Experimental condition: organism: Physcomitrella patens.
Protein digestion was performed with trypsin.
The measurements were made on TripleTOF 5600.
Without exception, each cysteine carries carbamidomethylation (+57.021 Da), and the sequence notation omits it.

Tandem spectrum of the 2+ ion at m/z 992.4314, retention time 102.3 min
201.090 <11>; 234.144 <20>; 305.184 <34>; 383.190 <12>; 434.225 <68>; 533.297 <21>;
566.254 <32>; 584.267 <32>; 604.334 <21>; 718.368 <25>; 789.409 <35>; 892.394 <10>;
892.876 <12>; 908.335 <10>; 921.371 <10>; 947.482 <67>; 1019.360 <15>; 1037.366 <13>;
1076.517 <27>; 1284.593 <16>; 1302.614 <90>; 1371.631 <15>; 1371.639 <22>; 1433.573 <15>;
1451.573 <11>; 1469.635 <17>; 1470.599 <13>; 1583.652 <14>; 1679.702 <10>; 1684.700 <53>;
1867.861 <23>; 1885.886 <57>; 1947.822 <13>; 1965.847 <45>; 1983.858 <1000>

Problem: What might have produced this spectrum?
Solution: EAVTNS[Phospho]PEEGTANAVEASK
Estimated probability: 98%

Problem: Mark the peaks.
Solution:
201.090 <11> b2; 234.144 <20> y2; 305.184 <34> y3; 383.190 <12> b4-H2O; 434.225 <68> y4; 533.297 <21> y5;
566.254 <32> n/a; 584.267 <32> b6-H3PO4; 604.334 <21> y6; 718.368 <25> y7; 789.409 <35> y8; 892.394 <10> y17²⁺;
892.876 <12> n/a; 908.335 <10> b8; 921.371 <10> n/a; 947.482 <67> y10; 1019.360 <15> b9-H2O; 1037.366 <13> b9;
1076.517 <27> y11; 1284.593 <16> y13-H2O; 1302.614 <90> y13; 1371.631 <15> n/a; 1371.639 <22> y14-H3PO4; 1433.573 <15> b14-H2O;
1451.573 <11> b14; 1469.635 <17> y14; 1470.599 <13> n/a; 1583.652 <14> y15; 1679.702 <10> b16; 1684.700 <53> y16;
1867.861 <23> n/a; 1885.886 <57> n/a; 1947.822 <13> n/a; 1965.847 <45> n/a; 1983.858 <1000> prec